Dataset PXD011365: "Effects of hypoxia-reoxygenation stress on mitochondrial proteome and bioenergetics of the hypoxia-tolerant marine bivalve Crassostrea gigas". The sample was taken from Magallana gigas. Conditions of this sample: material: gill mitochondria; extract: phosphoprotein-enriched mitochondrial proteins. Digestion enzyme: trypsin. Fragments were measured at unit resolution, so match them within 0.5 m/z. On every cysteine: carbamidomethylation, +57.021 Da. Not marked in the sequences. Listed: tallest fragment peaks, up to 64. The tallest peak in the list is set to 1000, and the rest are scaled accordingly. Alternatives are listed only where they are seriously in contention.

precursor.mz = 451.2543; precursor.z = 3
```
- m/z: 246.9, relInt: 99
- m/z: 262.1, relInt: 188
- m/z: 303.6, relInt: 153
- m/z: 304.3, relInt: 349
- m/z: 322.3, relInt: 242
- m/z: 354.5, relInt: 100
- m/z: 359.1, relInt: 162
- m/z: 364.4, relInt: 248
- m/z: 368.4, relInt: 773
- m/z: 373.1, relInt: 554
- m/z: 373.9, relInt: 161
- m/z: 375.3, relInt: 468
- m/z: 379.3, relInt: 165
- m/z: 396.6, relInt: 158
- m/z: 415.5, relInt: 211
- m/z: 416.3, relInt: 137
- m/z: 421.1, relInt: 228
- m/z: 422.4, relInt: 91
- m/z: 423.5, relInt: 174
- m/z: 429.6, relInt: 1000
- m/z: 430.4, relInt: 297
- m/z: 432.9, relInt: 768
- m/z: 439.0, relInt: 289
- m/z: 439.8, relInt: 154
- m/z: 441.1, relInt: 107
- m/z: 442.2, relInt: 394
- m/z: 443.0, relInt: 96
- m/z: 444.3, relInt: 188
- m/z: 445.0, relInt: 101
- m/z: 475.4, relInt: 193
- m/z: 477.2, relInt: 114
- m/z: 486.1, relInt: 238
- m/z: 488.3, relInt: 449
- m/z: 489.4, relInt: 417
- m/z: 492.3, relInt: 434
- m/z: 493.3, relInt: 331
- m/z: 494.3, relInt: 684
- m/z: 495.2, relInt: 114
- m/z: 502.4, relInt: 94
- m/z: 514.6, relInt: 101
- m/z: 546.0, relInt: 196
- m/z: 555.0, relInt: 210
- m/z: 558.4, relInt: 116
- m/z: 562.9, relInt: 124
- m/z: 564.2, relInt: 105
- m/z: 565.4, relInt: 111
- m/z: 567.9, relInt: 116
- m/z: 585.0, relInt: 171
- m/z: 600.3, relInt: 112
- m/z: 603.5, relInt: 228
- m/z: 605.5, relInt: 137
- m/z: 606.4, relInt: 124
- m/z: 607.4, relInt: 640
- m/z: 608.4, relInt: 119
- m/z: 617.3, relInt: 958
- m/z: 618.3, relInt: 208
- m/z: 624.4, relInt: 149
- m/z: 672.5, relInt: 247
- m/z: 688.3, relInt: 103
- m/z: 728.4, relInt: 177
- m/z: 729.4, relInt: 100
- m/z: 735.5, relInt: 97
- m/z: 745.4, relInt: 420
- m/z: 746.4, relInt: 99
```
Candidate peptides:
- KTTYLQELIDK (confidence 99%)
Chemical formula: C61H102N14O20; Error: +1.2 ppm; Backbone bonds with an ion: 6 of 10; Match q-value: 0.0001; Neutral mass: 1350.741 Da; Order not shown by the fragments: K1-Y4, D10-K11
Fragment annotation:
```
- m/z: 246.9, relInt: 99, ann: n/a
- m/z: 262.1, relInt: 188, ann: y2
- m/z: 303.6, relInt: 153, ann: n/a
- m/z: 304.3, relInt: 349, ann: b5++
- m/z: 322.3, relInt: 242, ann: n/a
- m/z: 354.5, relInt: 100, ann: n/a
- m/z: 359.1, relInt: 162, ann: n/a
- m/z: 364.4, relInt: 248, ann: n/a
- m/z: 368.4, relInt: 773, ann: b6++
- m/z: 373.1, relInt: 554, ann: y6++
- m/z: 373.9, relInt: 161, ann: n/a
- m/z: 375.3, relInt: 468, ann: y3
- m/z: 379.3, relInt: 165, ann: n/a
- m/z: 396.6, relInt: 158, ann: n/a
- m/z: 415.5, relInt: 211, ann: n/a
- m/z: 416.3, relInt: 137, ann: n/a
- m/z: 421.1, relInt: 228, ann: n/a
- m/z: 422.4, relInt: 91, ann: n/a
- m/z: 423.5, relInt: 174, ann: n/a
- m/z: 429.6, relInt: 1000, ann: y7++
- m/z: 430.4, relInt: 297, ann: n/a
- m/z: 432.9, relInt: 768, ann: b7++
- m/z: 439.0, relInt: 289, ann: n/a
- m/z: 439.8, relInt: 154, ann: n/a
- m/z: 441.1, relInt: 107, ann: n/a
- m/z: 442.2, relInt: 394, ann: n/a
- m/z: 443.0, relInt: 96, ann: n/a
- m/z: 444.3, relInt: 188, ann: n/a
- m/z: 445.0, relInt: 101, ann: n/a
- m/z: 475.4, relInt: 193, ann: n/a
- m/z: 477.2, relInt: 114, ann: b4-NH3
- m/z: 486.1, relInt: 238, ann: n/a
- m/z: 488.3, relInt: 449, ann: y4
- m/z: 489.4, relInt: 417, ann: n/a
- m/z: 492.3, relInt: 434, ann: n/a
- m/z: 493.3, relInt: 331, ann: n/a
- m/z: 494.3, relInt: 684, ann: b4
- m/z: 495.2, relInt: 114, ann: b4 M+1
- m/z: 502.4, relInt: 94, ann: n/a
- m/z: 514.6, relInt: 101, ann: n/a
- m/z: 546.0, relInt: 196, ann: b9++
- m/z: 555.0, relInt: 210, ann: n/a
- m/z: 558.4, relInt: 116, ann: n/a
- m/z: 562.9, relInt: 124, ann: n/a
- m/z: 564.2, relInt: 105, ann: n/a
- m/z: 565.4, relInt: 111, ann: n/a
- m/z: 567.9, relInt: 116, ann: n/a
- m/z: 585.0, relInt: 171, ann: n/a
- m/z: 600.3, relInt: 112, ann: n/a
- m/z: 603.5, relInt: 228, ann: b10++ or y10-H2O++
- m/z: 605.5, relInt: 137, ann: n/a
- m/z: 606.4, relInt: 124, ann: n/a
- m/z: 607.4, relInt: 640, ann: b5
- m/z: 608.4, relInt: 119, ann: b5 M+1
- m/z: 617.3, relInt: 958, ann: y5
- m/z: 618.3, relInt: 208, ann: y5 M+1
- m/z: 624.4, relInt: 149, ann: n/a
- m/z: 672.5, relInt: 247, ann: n/a
- m/z: 688.3, relInt: 103, ann: n/a
- m/z: 728.4, relInt: 177, ann: n/a
- m/z: 729.4, relInt: 100, ann: n/a
- m/z: 735.5, relInt: 97, ann: b6
- m/z: 745.4, relInt: 420, ann: y6
- m/z: 746.4, relInt: 99, ann: y6 M+1
```